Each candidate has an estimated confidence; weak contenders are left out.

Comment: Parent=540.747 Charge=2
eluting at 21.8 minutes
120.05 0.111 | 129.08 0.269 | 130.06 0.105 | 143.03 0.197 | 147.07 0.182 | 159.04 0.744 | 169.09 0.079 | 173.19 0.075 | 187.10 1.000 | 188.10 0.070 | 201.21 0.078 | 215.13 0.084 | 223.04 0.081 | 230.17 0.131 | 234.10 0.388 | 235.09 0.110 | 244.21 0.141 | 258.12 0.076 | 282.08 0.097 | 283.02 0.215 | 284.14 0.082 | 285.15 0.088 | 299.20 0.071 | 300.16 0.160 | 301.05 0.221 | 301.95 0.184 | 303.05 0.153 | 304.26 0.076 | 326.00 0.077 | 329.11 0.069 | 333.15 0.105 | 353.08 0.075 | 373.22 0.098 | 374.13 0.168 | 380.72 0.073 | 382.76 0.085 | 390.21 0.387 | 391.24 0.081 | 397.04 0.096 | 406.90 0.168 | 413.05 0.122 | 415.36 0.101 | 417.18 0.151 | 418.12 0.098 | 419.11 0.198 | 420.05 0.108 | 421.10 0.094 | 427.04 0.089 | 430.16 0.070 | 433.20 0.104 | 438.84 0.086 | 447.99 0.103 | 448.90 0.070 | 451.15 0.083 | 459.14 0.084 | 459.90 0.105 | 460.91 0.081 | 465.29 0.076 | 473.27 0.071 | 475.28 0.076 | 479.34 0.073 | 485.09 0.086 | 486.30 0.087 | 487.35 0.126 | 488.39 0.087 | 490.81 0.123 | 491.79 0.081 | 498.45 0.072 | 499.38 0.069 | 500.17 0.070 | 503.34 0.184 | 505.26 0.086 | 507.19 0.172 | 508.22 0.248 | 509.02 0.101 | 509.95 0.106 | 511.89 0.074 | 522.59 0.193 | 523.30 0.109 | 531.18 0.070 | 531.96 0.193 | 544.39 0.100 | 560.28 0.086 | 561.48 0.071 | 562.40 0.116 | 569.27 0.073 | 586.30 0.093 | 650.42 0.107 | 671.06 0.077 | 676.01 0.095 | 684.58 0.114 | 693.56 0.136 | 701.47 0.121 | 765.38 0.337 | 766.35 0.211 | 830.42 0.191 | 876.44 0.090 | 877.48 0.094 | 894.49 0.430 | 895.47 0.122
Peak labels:
- 147.07: y1 +K
- 234.10: y2 +S
- 333.15: y3 +V
- 390.21: y4 +G
- 503.34: y5 +L
- 650.42: y6 +M(ox)
- 765.38: y7 +D
- 894.49: y8 +E
- 187.10: b2 +DA
- 129.08: y1-18
- 373.22: y4-17
- 486.30: y5-17
- 876.44: y8-18
- 169.09: b2-18
- 413.05: b4-18
- 159.04: a2
- 531.96: precursor-18^2
- 391.24: y4+i
- 766.35: y7+i
- 895.47: y8+i
Sequence: DAEDM(ox)LGVSK
Probability: 99%
Elemental formula: C43H73N11O19S
Monoisotopic mass: 1079.4805 Da
Share of listed intensity explained: 38%
Cleavages seen: 8 of 9
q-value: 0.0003
Organism: Ruminiclostridium cellulolyticum
Precursor neutral mass: 1079.479 Da
Order not fixed by the main ion series: D1-A2

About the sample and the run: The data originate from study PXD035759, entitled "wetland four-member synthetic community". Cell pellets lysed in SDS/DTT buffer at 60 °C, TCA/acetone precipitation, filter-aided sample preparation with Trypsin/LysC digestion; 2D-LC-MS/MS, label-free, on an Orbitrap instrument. Experimental condition: organism: Ruminiclostridium cellulolyticum + Desulfovibrio vulgaris + Methanospirillum hungatei + Methanosaeta concilii; strain: H10 + Hildenborough + JF-1 + GP6; material: cells (quad-culture cell pellet); medium: modified VM medium with 10 g/L cellulose. Enzymatic digestion was performed using trypsin. Data were collected with HCD fragmentation on LTQ Orbitrap Elite. Fragment m/z values are accurate only to about 0.5.